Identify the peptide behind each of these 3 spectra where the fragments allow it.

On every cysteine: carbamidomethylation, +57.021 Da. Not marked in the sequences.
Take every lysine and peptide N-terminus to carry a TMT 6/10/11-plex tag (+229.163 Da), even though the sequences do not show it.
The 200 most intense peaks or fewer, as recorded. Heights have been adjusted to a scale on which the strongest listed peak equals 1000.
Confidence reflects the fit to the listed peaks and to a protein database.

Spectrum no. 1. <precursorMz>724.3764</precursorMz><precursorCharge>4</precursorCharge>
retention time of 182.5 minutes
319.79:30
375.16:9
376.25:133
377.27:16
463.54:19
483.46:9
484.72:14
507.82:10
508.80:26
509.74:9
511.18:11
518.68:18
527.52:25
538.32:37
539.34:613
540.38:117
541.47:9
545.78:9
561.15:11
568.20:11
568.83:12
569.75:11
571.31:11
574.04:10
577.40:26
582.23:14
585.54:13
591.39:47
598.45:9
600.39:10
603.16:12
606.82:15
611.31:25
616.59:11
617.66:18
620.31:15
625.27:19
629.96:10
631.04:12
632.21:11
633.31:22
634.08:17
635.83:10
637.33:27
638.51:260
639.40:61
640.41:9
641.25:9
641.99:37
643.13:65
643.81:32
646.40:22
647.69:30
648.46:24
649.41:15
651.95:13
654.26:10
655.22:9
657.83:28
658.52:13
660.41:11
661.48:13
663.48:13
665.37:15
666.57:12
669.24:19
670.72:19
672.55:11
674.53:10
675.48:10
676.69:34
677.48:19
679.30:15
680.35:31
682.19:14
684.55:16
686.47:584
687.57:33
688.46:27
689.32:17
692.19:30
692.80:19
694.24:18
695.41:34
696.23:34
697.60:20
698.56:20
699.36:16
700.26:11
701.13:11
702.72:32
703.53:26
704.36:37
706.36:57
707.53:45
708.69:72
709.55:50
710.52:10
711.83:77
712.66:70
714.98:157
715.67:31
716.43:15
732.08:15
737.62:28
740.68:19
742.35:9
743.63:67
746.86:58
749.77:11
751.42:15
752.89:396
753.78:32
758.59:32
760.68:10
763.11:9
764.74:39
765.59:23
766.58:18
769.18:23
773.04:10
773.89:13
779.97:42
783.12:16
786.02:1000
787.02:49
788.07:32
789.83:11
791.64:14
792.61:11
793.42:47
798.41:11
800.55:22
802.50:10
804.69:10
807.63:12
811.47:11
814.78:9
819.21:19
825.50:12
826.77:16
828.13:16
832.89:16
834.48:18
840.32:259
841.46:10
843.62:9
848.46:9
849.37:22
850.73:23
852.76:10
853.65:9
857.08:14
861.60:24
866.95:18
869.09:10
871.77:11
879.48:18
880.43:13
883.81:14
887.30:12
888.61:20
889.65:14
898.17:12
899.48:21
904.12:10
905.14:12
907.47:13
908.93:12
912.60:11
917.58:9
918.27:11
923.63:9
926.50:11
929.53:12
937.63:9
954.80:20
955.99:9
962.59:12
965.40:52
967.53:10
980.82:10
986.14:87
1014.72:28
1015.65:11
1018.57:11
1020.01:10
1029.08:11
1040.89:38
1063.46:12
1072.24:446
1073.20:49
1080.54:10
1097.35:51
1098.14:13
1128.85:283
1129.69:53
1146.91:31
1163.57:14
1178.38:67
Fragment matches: y1+ (376.25) | y2+ (539.34) | y3+ (638.51) | b4+ (646.40) | b5+ (793.42) | b18++ (1072.24) | b19++ (1128.85) | y1+ iso1 (377.27) | y2+ iso1 (540.38) | y3+ iso1 (639.40)
Leading candidate: SVTEFN(+0.98)GDTITNTM(+15.99)TLGDIVYK
Estimated probability: 0.55
Could also be: SVTEFNGDTITNTM(+15.99)TLGDIVYK picked at isotope +1, probability 0.30
The extra dalton could be deamidation or an isotope peak.
Neutral mass: 2893.476 Da

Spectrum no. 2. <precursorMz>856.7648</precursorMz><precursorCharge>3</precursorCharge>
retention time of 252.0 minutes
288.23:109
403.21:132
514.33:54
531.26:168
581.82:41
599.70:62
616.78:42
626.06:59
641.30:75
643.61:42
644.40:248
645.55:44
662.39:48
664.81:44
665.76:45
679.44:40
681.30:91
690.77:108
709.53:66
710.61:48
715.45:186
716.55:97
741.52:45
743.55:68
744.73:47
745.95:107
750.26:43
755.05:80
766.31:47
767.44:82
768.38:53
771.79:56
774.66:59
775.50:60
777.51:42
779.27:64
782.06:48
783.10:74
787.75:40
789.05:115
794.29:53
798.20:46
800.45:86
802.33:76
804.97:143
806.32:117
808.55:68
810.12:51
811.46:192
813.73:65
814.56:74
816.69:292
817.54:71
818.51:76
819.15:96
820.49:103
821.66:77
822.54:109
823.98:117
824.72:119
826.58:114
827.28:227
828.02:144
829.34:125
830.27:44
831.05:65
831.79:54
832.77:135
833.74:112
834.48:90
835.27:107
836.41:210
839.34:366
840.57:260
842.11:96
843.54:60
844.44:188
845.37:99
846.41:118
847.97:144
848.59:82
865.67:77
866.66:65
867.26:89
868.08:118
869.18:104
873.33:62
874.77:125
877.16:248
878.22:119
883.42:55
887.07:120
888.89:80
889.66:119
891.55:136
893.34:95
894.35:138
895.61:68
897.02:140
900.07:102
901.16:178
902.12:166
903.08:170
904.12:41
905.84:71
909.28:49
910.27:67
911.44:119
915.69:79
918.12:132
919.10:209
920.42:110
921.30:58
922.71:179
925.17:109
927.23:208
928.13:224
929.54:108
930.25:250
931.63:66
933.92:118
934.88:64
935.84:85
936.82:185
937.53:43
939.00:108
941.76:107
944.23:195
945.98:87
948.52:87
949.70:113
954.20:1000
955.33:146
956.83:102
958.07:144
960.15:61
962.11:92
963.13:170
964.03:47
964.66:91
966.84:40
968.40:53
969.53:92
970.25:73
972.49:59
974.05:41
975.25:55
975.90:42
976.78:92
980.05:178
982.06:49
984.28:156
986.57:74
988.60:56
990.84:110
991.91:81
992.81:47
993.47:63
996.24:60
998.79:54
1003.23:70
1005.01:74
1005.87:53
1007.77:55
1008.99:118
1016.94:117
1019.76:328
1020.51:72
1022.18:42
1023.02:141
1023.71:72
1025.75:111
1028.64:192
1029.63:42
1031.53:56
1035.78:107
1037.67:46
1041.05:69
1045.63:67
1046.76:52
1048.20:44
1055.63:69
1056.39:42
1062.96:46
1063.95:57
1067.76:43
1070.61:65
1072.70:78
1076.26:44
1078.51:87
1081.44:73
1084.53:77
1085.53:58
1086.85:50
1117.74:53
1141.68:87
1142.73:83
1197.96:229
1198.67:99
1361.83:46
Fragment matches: y2+ (288.23) | y3+ (403.21) | y4+ (531.26) | y5+ (644.40) | y6+ (715.45) | y7+ (816.69) | y8+ (915.69) | b6+ (1028.64) | b7+ (1141.68) | b8+ (1198.67) | b9+ (1361.83) | b10++ (745.95) | b12++ (877.16) | b14++ (963.13) | b15++ (1019.76) | b18++ (1197.96) | b14-H2O++ (954.20) | y5+ iso1 (645.55) | y6+ iso1 (716.55) | y7+ iso1 (817.54) | b6+ iso1 (1029.63)
Leading candidate: MDFELYLGYEYVTALQN(+0.98)LR
Estimated probability: 0.80
Could also be: MDFELYLGYEYVTALQ(+0.98)NLR, probability 0.05
The fragments leave the site open.
Neutral mass: 2567.273 Da

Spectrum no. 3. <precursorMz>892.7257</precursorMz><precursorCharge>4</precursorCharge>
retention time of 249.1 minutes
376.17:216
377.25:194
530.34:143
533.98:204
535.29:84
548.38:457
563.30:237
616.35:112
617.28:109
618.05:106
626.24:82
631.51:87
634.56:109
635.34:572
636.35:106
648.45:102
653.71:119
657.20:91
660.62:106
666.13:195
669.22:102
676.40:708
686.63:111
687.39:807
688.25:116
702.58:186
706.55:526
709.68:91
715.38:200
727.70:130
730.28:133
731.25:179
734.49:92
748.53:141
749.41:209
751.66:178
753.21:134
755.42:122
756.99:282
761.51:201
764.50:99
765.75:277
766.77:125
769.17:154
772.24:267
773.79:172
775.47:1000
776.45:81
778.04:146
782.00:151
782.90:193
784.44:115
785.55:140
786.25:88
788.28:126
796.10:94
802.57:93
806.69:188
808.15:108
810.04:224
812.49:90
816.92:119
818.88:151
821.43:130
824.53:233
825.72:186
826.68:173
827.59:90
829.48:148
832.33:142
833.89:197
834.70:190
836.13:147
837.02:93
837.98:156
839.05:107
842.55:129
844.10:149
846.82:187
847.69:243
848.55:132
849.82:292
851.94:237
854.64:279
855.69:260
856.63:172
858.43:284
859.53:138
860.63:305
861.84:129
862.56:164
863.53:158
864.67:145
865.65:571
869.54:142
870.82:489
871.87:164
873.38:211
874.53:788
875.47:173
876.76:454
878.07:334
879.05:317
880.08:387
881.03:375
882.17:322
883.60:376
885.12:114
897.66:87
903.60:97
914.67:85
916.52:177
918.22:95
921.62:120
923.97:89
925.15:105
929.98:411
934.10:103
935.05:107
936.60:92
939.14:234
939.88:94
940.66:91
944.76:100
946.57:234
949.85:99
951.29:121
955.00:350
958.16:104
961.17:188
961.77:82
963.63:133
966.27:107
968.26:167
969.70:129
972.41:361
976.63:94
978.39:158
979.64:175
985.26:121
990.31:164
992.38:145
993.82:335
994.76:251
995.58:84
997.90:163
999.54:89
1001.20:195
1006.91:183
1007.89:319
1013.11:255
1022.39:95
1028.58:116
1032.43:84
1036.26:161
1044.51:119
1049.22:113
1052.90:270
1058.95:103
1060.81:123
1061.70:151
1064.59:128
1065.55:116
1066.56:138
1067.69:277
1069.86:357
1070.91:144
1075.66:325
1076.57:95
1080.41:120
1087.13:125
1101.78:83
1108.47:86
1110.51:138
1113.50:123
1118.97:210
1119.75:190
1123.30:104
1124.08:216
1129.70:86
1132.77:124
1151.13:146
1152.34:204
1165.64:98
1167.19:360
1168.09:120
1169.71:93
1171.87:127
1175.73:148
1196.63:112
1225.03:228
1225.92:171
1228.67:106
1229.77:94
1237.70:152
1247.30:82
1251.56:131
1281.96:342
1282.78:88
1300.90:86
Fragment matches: y3+ (548.38) | y4+ (635.34) | y5+ (748.53) | y17++ (1069.86) | b4+ (616.35) | b5+ (687.39) | b6+ (784.44) | b9+ (1066.56) | b15++ (880.08) | b16++ (929.98) | b17++ (993.82) | b18++ (1075.66) | b22++ (1281.96) | y4+ iso1 (636.35) | b5+ iso1 (688.25)
Leading candidate: VGETAPPNAYTVTDLVEYSIVIEQLSN(+0.98)GK picked at isotope +1
Estimated probability: 0.65
Could also be: none close
Neutral mass: 3566.874 Da (M+1 peak)

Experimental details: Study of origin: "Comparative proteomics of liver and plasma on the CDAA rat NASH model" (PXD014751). Sample origin: Rattus norvegicus. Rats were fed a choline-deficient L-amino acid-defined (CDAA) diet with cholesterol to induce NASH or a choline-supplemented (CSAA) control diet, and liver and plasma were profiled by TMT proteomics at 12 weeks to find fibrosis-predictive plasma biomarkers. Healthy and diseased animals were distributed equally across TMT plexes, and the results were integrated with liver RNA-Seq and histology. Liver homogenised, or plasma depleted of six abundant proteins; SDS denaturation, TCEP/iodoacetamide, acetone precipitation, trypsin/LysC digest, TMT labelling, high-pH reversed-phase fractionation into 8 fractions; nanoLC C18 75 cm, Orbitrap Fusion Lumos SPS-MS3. Conditions of this sample: strain: Han Wistar (RjHan:WI); time: 12 weeks on diet; diet: CDAA and CSAA animals mixed in one TMT plex. The proteins were cleaved with trypsin. The fragmentation method was CID, and the measurements were made on Orbitrap Fusion Lumos. Fragments were measured at unit resolution, so match them within 0.5 m/z.